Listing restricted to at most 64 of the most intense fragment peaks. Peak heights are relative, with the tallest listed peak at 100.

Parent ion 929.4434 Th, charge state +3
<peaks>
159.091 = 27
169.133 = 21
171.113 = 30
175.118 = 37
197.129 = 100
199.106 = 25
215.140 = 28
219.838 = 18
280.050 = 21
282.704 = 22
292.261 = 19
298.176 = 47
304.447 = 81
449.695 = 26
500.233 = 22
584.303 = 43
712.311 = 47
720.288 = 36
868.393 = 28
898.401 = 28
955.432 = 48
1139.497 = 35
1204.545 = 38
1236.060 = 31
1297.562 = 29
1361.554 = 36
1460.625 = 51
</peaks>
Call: LTTPTYGDLNHLVSATM[+15.9949]SGVTTC[+119.0041]LR (0.35)
Labelled peaks:
* 175.118 = y1
* 197.129 = b2-H2O
* 215.140 = b2
* 298.176 = b3-H2O
* 712.311 = y5
* 868.393 = y7
* 955.432 = y8
* 1236.060 = y22 2+

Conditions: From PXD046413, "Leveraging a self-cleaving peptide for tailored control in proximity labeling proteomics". organism=Homo sapiens. The protein sample was treated with trypsin for digestion. Mass spectrometer: Q Exactive HF. The peak lists were processed by MaxQuant, which moves fragments of known charge to their 1+ m/z.